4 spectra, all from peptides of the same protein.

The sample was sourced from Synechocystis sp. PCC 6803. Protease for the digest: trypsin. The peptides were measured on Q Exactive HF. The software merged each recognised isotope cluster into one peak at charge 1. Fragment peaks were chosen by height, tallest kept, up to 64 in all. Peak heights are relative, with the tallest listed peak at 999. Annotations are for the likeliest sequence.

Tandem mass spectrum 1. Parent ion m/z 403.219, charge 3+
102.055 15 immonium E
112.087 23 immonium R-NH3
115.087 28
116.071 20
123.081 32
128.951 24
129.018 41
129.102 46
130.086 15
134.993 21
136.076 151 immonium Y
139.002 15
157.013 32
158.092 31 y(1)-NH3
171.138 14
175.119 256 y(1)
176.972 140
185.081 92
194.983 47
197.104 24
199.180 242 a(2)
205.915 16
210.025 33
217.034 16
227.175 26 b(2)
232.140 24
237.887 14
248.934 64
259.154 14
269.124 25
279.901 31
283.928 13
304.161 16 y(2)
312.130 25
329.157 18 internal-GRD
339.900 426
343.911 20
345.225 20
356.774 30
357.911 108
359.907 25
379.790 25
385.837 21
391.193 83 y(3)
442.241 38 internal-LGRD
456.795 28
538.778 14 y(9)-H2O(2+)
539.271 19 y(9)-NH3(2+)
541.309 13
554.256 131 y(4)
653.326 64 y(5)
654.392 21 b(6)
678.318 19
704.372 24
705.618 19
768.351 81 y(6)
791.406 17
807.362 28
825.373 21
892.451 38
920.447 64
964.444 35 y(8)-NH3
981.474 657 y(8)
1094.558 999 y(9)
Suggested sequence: ILGRDVYSER
Chance of being right: 0.99
Runners-up: n/a

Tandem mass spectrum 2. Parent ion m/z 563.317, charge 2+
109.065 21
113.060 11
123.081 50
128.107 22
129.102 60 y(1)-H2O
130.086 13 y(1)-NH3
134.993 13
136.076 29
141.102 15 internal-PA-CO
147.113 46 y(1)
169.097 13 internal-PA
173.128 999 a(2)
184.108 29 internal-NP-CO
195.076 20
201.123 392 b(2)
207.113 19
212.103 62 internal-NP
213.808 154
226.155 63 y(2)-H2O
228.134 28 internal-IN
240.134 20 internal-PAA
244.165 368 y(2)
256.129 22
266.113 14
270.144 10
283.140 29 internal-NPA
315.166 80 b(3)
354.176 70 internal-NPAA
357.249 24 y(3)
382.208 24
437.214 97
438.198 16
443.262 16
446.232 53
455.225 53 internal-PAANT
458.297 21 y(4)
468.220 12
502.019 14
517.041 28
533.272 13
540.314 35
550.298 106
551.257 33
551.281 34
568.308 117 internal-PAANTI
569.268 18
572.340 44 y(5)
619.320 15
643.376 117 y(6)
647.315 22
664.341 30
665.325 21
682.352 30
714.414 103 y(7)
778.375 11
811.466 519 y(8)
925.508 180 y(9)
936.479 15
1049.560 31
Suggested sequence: SINPAANTIPK
Chance of being right: 0.99
Runners-up: n/a

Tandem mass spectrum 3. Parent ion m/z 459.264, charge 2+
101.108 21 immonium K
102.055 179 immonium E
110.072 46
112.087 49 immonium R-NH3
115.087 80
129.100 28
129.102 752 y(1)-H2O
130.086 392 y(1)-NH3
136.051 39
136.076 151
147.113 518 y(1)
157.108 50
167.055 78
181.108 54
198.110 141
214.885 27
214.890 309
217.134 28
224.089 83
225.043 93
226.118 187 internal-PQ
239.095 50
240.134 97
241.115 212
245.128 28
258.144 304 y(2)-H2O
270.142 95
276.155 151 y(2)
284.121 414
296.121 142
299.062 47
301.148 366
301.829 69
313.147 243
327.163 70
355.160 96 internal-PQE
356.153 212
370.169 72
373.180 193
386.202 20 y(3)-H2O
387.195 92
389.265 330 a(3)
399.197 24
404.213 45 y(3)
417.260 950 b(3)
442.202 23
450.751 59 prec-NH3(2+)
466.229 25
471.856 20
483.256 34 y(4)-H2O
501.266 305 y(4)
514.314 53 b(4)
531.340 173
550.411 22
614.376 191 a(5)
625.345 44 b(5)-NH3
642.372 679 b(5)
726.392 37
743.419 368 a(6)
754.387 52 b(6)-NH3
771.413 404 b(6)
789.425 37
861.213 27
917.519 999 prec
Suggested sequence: RFIPQEK
Chance of being right: 0.98
Runners-up: n/a

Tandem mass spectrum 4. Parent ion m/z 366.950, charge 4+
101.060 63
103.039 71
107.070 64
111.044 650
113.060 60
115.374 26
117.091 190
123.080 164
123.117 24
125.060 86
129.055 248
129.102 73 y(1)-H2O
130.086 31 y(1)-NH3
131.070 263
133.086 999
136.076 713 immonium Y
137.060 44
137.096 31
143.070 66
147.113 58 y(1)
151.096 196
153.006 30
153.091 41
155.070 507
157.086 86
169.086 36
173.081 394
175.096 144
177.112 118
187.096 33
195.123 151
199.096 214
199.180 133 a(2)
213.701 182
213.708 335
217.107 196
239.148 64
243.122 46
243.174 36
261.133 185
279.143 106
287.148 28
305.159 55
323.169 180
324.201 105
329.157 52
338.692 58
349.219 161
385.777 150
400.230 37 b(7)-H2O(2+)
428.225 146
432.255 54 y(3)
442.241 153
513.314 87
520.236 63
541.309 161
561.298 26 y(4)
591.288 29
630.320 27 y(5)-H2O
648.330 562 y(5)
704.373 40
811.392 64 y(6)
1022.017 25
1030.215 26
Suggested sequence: ILGRDVYSEREK
Chance of being right: 0.99
Runners-up: n/a

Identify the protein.
Phycobilisome rod-core linker polypeptide CpcG (cpcG, P73093).

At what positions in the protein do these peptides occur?
ILGRDVYSER (111-120), ILGRDVYSEREK (111-122), RFIPQEK (202-208), SINPAANTIPK (224-234).

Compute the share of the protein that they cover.
30 of 249 residues covered (12%).